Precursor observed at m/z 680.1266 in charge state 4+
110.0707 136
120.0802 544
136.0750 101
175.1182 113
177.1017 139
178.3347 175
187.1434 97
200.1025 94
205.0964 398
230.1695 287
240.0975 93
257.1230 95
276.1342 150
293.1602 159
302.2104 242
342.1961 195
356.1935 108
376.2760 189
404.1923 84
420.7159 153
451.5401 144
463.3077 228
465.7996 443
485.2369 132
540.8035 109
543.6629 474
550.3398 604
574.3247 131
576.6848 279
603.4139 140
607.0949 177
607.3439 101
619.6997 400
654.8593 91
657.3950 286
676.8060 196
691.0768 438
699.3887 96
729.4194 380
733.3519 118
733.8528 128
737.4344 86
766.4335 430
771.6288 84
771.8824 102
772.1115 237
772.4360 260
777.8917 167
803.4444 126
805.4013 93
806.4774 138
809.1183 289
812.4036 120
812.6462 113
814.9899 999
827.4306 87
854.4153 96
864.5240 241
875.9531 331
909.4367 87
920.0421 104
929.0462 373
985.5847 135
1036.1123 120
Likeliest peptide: FGAQQDTIEVPEK(tmt)DLVDK(tmt)AR
Confidence: high, 99%
Mods: a TMT 6/10/11-plex tag on K13 and a TMT 6/10/11-plex tag on K18 | Molecular formula: C114[13C]8H199N29[15N]2O38 | Share of listed intensity explained: 55% | Bond coverage: 12 of 19 | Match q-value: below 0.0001 | Organism: Homo sapiens | Order not shown by the fragments: F1-G2, P11-D14, L15-D17, K18-A19
Interpreted peaks: imm. F (120.0802), y1 (175.1182), a2 (177.1017), int AQ (200.1025), b2 (205.0964), intact tag (230.1695), int QQ (257.1230), b3 (276.1342), y3++ (302.2104), b4 (404.1923), y6++ (465.7996), y10+++ (543.6629), y11+++ (576.6848), y3 (603.4139), y12+++ (619.6997), y13+++ (657.3950), y14+++ (691.0768), int PEK(tmt)D (699.3887), y15+++ (729.4194), y16+++ (772.1115), y10-NH3++ (806.4774), y10++ (814.9899), y11++ (864.5240), y12-H2O++ (920.0421), y12++ (929.0462), y13++ (985.5847), y14++ (1036.1123)

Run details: Organism: Homo sapiens. Experimental condition: material: cultured cells. The digestion used trypsin. Instrument used: Orbitrap Fusion Lumos. Fragmentation used: HCD.